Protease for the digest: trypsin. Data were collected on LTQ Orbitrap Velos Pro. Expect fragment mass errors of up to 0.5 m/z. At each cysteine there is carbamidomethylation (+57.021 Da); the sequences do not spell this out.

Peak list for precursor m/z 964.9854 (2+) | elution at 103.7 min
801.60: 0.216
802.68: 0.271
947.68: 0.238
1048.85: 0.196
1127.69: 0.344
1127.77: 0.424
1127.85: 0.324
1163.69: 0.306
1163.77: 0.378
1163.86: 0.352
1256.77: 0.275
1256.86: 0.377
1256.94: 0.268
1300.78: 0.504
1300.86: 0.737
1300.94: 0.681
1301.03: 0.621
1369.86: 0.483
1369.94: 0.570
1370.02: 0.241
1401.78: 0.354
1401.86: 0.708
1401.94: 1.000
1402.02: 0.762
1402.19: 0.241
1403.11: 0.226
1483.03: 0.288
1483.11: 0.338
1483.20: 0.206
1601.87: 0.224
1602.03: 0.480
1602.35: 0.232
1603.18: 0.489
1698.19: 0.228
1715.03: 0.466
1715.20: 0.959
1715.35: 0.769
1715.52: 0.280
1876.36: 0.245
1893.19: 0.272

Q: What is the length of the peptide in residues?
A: Number of residues: 17.

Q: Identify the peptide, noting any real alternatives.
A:
#1 TILSITHDMDEILNADK - 99%

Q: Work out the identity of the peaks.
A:
  802.68 y7+
  1048.85 y9+ +MD
  1163.77 y10+ +D
  1300.86 y11+ +H
  1401.94 y12+ +T
  1602.03 y14+ +SI
  801.60 y14++
  1715.20 y15+ +L
  1127.77 b10+
  1256.86 b11+ +E
  1369.94 b12+ +I
  1483.11 b13+ +L
  1698.19 y15-NH3+

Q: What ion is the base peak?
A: That peak, m/z 1401.94, is y12+: the last 12 residues (THDMDEILNADK), charge 1+.

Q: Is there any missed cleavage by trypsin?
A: Missed sites: 0.

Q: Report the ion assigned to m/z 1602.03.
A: The peak at m/z 1602.03 belongs to y14+, i.e. the last 14 residues (SITHDMDEILNADK), charge 1+.

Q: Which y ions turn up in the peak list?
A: y7, y9, y10, y11, y12, y14 and y15.